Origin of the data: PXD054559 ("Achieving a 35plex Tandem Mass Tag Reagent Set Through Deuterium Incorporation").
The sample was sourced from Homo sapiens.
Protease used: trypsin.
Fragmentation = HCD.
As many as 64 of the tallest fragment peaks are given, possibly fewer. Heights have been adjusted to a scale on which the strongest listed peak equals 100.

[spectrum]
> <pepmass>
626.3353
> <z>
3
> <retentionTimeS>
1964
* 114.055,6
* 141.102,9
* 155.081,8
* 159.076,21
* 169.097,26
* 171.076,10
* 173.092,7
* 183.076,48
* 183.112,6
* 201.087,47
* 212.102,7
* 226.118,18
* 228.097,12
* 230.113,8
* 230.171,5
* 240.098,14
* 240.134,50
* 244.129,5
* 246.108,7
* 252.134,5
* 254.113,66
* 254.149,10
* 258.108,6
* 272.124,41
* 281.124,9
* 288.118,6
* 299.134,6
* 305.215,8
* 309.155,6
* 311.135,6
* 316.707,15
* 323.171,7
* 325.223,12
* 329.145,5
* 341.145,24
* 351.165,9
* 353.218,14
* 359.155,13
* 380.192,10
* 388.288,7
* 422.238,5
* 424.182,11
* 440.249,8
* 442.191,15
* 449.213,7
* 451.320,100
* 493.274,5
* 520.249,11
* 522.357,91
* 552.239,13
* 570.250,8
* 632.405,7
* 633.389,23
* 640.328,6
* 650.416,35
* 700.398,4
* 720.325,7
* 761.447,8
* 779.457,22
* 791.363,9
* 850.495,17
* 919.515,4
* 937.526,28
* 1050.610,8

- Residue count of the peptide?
  16 amino acid residues.

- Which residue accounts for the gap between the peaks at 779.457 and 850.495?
  Spacing 71.038 -> alanine (A), residue mass 71.037.

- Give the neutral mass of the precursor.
  1875.984 Da, found by subtracting 1.00728 from the m/z and multiplying the difference by 3.

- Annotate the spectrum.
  {"451.320": "y1", "522.357": "y2", "650.416": "y3", "779.457": "y4", "850.495": "y5", "937.526": "y6", "1050.610": "y7", "114.055": "b1", "201.087": "b2", "272.124": "b3", "359.155": "b4", "632.405": "y3-H2O", "633.389": "y3-NH3", "761.447": "y4-H2O", "919.515": "y6-H2O", "700.398": "y11-H2O++", "183.076": "b2-H2O", "254.113": "b3-H2O", "341.145": "b4-H2O", "442.191": "b5-H2O", "570.250": "b6-H2O", "173.092": "a2", "244.129": "a3", "141.102": "int. PA-CO", "159.076": "int. SA", "169.097": "int. PA", "212.102": "int. TQ-H2O", "226.118": "int. QP", "228.097": "int. SAS-H2O", "230.113": "int. TQ", "240.098": "int. EQ-H2O", "240.134": "int. PAA", "246.108": "int. SAS", "258.108": "int. EQ", "288.118": "int. SAE", "311.135": "int. AEQ-H2O", "329.145": "int. AEQ", "353.218": "int. PAAL", "440.249": "int. PAALS", "305.215": "whole tag"}

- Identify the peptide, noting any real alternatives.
  * [+42.0106]-ASASTQPAALSAEQAK[+304.2071] | 99%

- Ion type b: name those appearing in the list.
  b1, b2, b3 and b4.

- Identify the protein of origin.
  Protein C10 (C12orf57, Q99622), residues 2 to 17.

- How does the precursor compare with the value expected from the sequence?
  The theoretical m/z is 626.3360, which gives an error of -1.2 ppm.